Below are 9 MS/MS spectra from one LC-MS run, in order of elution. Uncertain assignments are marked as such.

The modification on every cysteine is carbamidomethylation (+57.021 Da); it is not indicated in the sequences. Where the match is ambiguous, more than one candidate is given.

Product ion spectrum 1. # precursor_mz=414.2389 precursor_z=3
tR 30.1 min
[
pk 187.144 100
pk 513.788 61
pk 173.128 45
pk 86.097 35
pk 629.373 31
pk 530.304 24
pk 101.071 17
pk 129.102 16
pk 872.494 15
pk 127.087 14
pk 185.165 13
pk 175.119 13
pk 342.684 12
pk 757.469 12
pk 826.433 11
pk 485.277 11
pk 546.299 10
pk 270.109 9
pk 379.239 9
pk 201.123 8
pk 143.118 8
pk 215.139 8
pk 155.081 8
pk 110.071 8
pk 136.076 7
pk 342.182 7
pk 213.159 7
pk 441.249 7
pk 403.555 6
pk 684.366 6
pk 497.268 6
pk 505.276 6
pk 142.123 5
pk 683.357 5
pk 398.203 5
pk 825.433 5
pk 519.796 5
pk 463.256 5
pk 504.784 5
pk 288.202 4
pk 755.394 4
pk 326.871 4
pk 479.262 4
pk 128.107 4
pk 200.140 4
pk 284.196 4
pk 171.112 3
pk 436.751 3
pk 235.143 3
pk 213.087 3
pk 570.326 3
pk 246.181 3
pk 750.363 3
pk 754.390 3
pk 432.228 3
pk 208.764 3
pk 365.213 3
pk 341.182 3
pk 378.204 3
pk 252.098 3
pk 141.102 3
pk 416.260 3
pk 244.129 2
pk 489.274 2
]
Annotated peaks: 175.12 [y1]; 288.20 [y2]; 416.26 [y3]; 530.30 [y4]; 629.37 [y5]; 757.47 [y6]; 379.24 [y6^2+]; 872.49 [y7]; 436.75 [y7^2+]; 485.28 [y8^2+]; 513.79 [y9^2+]; 570.33 [y10^2+]; 215.14 [b2]; 504.78 [y9-H2O^2+]; 505.28 [y9-NH3^2+]; 187.14 [a2]; 127.09 [int GP-CO]; 143.12 [int IG-CO]; 155.08 [int GP]; 171.11 [int IG]; 213.09 [int PD]; 244.13 [int DK]; 270.11 [int GPD]; 341.18 [int PDK]; 398.20 [int GPDK]; 86.10 [Imm-L/I]; 101.07 [Imm-Q]
Top candidate: TIGPDKVNQLR - firm, 99%
Modifications: none
Error: +1.1 ppm
Observed mass: 1239.695 Da
Probable co-eluting peptide: TVLVAAHGNSLR (3+), giving 201.12 [b2]; 489.27 [y4]; 546.30 [y5]; 683.36 [y6]; 754.39 [y7]; 825.43 [y8]

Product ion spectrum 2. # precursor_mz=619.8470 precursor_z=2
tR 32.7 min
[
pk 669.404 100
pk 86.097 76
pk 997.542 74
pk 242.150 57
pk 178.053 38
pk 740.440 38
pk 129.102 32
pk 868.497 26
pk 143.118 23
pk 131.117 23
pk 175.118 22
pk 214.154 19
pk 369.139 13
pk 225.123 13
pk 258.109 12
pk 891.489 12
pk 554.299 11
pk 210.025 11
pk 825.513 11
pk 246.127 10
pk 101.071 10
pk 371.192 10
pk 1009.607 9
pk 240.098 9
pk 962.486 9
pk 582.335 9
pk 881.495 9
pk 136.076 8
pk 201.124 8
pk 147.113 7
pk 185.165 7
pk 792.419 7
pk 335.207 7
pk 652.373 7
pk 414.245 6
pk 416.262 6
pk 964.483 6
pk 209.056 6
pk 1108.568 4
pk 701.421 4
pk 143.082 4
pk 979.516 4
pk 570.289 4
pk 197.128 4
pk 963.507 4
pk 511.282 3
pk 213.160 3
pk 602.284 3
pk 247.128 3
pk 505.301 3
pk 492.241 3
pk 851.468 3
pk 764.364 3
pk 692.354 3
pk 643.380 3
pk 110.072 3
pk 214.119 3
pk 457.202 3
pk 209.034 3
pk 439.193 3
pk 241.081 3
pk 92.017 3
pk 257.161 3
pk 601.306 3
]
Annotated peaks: 175.12 [y1]; 416.26 [y3]; 669.40 [y6]; 335.21 [y6^2+]; 740.44 [y7]; 868.50 [y8]; 997.54 [y9]; 242.15 [b2]; 371.19 [b3]; 570.29 [b5]; 652.37 [y6-NH3]; 851.47 [y8-NH3]; 1108.57 [y10-NH3]; 554.30 [y10-H2O^2+]; 225.12 [b2-NH3]; 214.15 [a2]; 240.10 [int QE-H2O]; 258.11 [int QE]; 457.20 [int QEQA]; 86.10 [Imm-L/I]; 101.07 [Imm-Q]
Top candidate: IQEQAPGVQLR - firm, 99%
Modifications: none
Error: +1.3 ppm
Observed mass: 1237.679 Da

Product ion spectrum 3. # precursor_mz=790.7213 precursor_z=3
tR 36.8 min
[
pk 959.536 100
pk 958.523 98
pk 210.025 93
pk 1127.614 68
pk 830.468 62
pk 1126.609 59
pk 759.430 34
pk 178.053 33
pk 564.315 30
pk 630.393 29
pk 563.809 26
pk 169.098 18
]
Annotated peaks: 630.39 [y6]; 759.43 [y7]; 830.47 [y8]; 958.52 [y10]; 1126.61 [y12]; 563.81 [y12^2+]; 564.32 [y12^2+ M+1]; 1127.61 [y12 M+1]
Top candidate: GGGKPDM[+15.9949]AQGGGTNPAGAAEAVTALR - tentative, 60%; or anything else - tentative, 40%
Observed mass: 2369.142 Da

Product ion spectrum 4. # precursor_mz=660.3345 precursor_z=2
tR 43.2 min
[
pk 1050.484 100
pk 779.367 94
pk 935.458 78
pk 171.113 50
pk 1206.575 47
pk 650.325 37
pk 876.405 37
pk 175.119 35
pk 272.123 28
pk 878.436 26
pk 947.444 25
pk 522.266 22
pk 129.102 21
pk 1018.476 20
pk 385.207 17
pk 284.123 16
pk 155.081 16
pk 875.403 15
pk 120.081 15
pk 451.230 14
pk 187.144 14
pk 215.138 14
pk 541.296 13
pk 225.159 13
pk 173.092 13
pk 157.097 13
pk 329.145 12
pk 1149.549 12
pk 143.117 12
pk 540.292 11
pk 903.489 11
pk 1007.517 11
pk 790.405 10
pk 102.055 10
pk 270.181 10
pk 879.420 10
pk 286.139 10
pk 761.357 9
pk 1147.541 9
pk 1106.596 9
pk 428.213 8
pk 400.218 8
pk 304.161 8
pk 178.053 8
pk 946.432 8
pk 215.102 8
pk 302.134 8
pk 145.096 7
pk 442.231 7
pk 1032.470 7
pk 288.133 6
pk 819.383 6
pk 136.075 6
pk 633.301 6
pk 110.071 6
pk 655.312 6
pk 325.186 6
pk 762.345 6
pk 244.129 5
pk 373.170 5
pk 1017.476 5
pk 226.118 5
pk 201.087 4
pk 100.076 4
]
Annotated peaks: 175.12 [y1]; 304.16 [y2]; 451.23 [y3]; 522.27 [y4]; 650.33 [y5]; 779.37 [y6]; 878.44 [y7]; 935.46 [y8]; 1050.48 [y9]; 1149.55 [y10]; 1206.58 [y11]; 171.11 [b2]; 270.18 [b3]; 385.21 [b4]; 442.23 [b5]; 541.30 [b6]; 633.30 [y5-NH3]; 761.36 [y6-H2O]; 762.35 [y6-NH3]; 1032.47 [y9-H2O]; 143.12 [a2]; 129.10 [int GV-CO]; 157.10 [int GV]; 215.10 [int VD]; 272.12 [int GVD]; 286.14 [int GVE]; 329.15 [int EQA]; 428.21 [int VEQA]; 102.06 [Imm-E]; 120.08 [Imm-F]
Top candidate: IGVDGVEQAFER - firm, 99%
Modifications: none
Error: +2.1 ppm
Observed mass: 1318.654 Da
Probable co-eluting peptide: ATEAAGYDAFFR (2+), giving 173.09 [b2]; 302.13 [b3]; 373.17 [b4]; 540.29 [y4]; 875.40 [y7]; 1017.48 [y9]

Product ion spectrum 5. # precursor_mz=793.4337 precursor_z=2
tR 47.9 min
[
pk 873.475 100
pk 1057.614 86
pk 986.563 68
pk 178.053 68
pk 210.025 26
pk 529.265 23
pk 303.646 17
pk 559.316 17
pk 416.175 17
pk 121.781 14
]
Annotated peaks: 559.32 [y5]; 873.48 [y8]; 986.56 [y9]; 1057.61 [y10]; 416.18 [b4]; 529.27 [b5]
Top candidate: TAENLAISQVIEAAR - good, 90%
Modifications: none
Error: +3.6 ppm
Observed mass: 1584.853 Da

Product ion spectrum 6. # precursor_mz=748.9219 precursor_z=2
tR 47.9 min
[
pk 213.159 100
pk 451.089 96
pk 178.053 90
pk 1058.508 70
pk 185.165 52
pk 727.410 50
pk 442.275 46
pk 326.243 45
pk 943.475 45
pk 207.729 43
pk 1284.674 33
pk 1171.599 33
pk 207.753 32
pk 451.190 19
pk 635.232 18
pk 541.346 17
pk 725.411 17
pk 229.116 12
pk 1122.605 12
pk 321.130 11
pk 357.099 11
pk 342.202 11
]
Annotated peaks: 442.28 [y4]; 541.35 [y5]; 727.41 [y7]; 943.48 [y9]; 1058.51 [y10]; 1171.60 [y11]; 1284.67 [y12]; 213.16 [b2]; 326.24 [b3]; 185.17 [a2]; 229.12 [int LD]; 342.20 [int LLD]
Top candidate: IVLLDTDGEVPLGR - firm, 99%
Modifications: none
Error: +3.1 ppm
Observed mass: 1495.829 Da

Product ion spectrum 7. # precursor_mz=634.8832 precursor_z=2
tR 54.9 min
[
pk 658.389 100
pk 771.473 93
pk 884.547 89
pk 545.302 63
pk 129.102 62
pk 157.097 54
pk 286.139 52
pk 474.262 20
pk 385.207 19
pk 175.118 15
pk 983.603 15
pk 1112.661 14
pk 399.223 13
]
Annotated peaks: 175.12 [y1]; 474.26 [y4]; 545.30 [y5]; 658.39 [y6]; 771.47 [y7]; 884.55 [y8]; 1112.66 [y10]; 157.10 [b2]; 286.14 [b3]; 385.21 [b4]; 129.10 [a2]
Top candidate: GVEVLLLADALR - firm, 99%
Modifications: none
Error: +1.5 ppm
Observed mass: 1267.752 Da

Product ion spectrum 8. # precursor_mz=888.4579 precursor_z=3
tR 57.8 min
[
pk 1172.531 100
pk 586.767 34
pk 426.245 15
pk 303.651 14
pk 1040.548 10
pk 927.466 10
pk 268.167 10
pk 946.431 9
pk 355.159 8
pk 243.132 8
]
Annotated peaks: 946.43 [y7]; 1172.53 [y9]; 586.77 [y9^2+]; 243.13 [b2]; 927.47 [b8]; 1040.55 [b9]; 268.17 [int PLG]; 355.16 [int PEQ]
Top candidate: LEDILDVEIPLGALPEQAEEWQR - tentative, 60%; or anything else - tentative, 40%
Observed mass: 2662.352 Da

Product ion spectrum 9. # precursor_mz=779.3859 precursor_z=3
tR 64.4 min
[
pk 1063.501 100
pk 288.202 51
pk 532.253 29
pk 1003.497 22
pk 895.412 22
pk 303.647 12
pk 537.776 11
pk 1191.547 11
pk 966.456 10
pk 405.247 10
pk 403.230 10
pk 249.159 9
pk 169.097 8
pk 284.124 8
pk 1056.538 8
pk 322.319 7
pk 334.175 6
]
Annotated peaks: 288.20 [y2]; 403.23 [y3]; 895.41 [y7]; 966.46 [y8]; 1063.50 [y9]; 532.25 [y9^2+]; 1191.55 [y11]; 334.18 [b3]; 1003.50 [b10]; 1056.54 [b11-H2O]; 249.16 [a2]; 169.10 [int AP]; 284.12 [int PAD]
Top candidate: YLGVLADAAEAAGAPADYVDDLR - good, 90%
Modifications: none
Error: +1.1 ppm
Observed mass: 2335.136 Da

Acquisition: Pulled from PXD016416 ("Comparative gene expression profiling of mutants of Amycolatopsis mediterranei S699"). Sampled organism(s): Amycolatopsis mediterranei S699. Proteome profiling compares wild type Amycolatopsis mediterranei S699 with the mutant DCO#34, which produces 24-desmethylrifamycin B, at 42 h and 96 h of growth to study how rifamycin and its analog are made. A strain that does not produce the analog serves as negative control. Conditions of this sample: material: cells. The proteins were cleaved with trypsin. Measurements were performed with Q Exactive as the instrument.